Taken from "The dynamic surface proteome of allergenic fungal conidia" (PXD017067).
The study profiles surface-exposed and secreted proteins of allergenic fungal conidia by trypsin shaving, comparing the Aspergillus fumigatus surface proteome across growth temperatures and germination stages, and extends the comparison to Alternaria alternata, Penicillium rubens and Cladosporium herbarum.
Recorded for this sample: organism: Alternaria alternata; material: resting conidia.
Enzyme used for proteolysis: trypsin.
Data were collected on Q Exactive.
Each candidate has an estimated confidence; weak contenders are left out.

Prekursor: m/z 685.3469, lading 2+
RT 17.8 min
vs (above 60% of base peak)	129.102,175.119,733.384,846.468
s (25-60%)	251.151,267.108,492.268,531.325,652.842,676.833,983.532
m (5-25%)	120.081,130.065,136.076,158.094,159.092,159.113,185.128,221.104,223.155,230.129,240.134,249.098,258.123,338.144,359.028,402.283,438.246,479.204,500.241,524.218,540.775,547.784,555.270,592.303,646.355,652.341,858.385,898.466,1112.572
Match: WAEHLSDEVKR
Probability correct: 99%
PTMs: none
Elemental formula: C60H92N18O19
Monoisotopic mass: 1368.6786 Da
Error: +0.5 ppm
Explained intensity: 63%
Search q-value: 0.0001
Observed mass: 1368.679 Da
Specificity: one end was not made by the enzyme
Assigned peaks: y1-NH3 at 158.094, imm W at 159.092, y1 at 175.119, int(HL-CO) at 223.155, a2 at 230.129, int(EH-H2O) at 249.098, int(HL) at 251.151, b2 at 258.123, int(EH) at 267.108, int(AEH) at 338.144, y3 at 402.283, y8^2 at 492.268, y4 at 531.325, y9-H2O^2 at 547.784, y10^2 at 592.303, y5 at 646.355, precursor-NH3^2 at 676.833, y6 at 733.384, y7 at 846.468, y8 at 983.532, y9 at 1112.572